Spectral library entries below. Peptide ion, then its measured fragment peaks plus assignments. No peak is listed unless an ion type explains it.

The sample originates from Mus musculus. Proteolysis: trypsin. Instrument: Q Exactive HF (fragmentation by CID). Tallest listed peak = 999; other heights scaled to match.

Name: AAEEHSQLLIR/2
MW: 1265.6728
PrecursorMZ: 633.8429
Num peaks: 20
272.120 33 b3+
498.284 87 y8++
510.231 72 a5+
514.371 55 y4+
538.222 40 b5+
554.296 51 y9-NH3++
598.326 62 y10++
624.841 69 precursor-H2O++
642.429 139 y5+
711.446 30 y6-H2O+
712.440 42 y6-NH3+
729.459 447 y6+
848.514 107 y7-H2O+
866.522 420 y7+
977.555 49 y8-H2O+
979.489 31 b9+
995.564 199 y8+
1124.605 250 y9+
1195.646 128 y10+
1266.680 999 precursor+
How sure: 99%